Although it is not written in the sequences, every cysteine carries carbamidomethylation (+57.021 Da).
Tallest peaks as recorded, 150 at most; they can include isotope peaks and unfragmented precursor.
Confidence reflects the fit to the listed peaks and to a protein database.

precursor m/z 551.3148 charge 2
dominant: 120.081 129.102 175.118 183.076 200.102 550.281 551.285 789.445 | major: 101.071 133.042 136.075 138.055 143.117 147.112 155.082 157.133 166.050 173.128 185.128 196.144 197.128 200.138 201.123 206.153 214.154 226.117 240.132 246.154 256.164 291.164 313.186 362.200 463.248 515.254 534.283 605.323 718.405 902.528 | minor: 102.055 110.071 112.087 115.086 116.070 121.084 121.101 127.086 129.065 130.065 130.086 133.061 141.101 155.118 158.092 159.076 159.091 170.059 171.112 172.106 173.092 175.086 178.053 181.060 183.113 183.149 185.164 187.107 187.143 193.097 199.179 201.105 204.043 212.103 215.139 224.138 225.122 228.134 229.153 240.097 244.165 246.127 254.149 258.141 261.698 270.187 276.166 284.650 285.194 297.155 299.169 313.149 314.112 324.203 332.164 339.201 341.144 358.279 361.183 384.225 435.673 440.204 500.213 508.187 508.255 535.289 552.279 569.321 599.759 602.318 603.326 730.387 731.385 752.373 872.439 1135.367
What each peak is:
101.071,a1
129.102,y1-18
130.086,y1-17
147.112,y1
172.106,a2
183.076,b2-17
200.102,b2
200.138,y2-18
201.105,b2 isotope
201.123,y2-17
256.164,int. ALA
285.194,a3
313.186,b3
384.225,b4
718.405,y6
789.445,y7
902.528,y8
Top hit: QALADQ[+0.9840]KKAK (confidence 40%)
Precursor neutral mass: 1100.615 Da

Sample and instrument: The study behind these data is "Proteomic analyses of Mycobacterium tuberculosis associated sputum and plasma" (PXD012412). Species in the dataset: Mycobacterium tuberculosis and Homo sapiens. The sample: extract: FASP tryptic digest. Proteins were digested with trypsin. Instrument used: Q Exactive. Fragmentation used: HCD.